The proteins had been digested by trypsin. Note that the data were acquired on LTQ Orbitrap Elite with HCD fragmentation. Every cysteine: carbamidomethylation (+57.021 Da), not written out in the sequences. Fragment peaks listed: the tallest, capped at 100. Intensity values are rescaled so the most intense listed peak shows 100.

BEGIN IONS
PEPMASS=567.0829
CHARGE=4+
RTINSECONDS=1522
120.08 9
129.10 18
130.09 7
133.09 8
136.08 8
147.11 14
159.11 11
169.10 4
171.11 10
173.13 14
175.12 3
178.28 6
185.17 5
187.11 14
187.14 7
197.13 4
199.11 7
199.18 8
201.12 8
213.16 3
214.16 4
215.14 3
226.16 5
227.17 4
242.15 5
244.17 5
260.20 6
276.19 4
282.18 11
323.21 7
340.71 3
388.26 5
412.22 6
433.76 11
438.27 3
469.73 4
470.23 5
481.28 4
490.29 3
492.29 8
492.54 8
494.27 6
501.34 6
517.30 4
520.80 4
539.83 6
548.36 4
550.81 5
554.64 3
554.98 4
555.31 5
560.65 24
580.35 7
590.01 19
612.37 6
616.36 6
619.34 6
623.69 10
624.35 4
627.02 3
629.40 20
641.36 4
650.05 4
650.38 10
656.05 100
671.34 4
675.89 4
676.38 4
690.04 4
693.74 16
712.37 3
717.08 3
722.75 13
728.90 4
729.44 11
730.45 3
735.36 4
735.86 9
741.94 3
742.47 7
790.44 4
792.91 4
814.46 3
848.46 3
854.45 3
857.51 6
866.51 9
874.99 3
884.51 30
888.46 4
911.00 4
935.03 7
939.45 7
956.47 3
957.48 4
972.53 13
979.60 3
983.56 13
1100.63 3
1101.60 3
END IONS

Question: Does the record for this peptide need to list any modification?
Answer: Negative.

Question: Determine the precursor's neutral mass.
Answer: With 1.00728 as the proton mass, (m/z − 1.00728) × 4 = 2264.302 Da.

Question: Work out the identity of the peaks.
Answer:
  147.11 y1
  388.26 y4
  517.30 y5
  616.36 y6
  866.51 y8
  433.76 y8 2+
  979.60 y9
  539.83 y10 2+
  884.51 y16 2+
  590.01 y16 3+
  935.03 y17 2+
  623.69 y17 3+
  983.56 y18 2+
  656.05 y18 3+
  492.29 y18 4+
  693.74 y19 3+
  722.75 y20 3+
  187.11 b2
  129.10 y1-H2O
  130.09 y1-NH3
  201.12 y2-NH3
  169.10 b2-H2O
  282.18 b3-H2O
  159.11 a2
  171.11 int. LG
  185.17 int. VL-CO
  199.11 int. PT
  213.16 int. VL
  242.15 int. LGA
  492.54 y18 4+ 13C

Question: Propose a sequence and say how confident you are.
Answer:
- VSLPTPLRAHDVLHLVELGAK (almost certain, 99%)